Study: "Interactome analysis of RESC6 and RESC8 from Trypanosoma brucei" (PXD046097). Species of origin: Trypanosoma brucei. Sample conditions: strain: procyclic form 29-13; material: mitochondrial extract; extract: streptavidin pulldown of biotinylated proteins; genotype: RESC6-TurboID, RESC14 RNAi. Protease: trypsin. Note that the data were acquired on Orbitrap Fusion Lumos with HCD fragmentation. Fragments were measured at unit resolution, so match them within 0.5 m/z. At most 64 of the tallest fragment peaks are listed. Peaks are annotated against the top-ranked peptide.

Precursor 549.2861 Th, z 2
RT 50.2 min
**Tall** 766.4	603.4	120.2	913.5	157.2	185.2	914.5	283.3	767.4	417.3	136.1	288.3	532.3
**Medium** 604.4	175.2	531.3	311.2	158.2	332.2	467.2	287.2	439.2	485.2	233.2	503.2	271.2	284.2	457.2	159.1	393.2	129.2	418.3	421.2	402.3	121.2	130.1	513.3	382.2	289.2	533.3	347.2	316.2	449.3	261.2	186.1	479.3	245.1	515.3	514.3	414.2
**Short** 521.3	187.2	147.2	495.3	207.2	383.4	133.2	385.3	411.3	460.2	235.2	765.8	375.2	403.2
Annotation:
y1	175.2
y2	288.3
y3	417.3
y4	532.3
y5	603.4
y6	766.4
y7	913.5
b2	185.2
b3	332.2
b4	495.3
y2-NH3	271.2
y4-NH3	515.3
a2	157.2
a4	467.2
imm(F)	120.2
imm(Y)	136.1
y3 isotope	418.3
y4 isotope	533.3
y5 isotope	604.4
y6 isotope	767.4
y7 isotope	914.5
Peptide: ALFYADELR
Match confidence: confident, 99%
Other candidates: none close
Calculated monoisotopic mass: 1096.5553 Da | Error: +2.1 ppm | Share of listed intensity explained: 72% | Backbone bonds with an ion: 7 of 8 | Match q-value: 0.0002 | Measured neutral mass: 1096.558 Da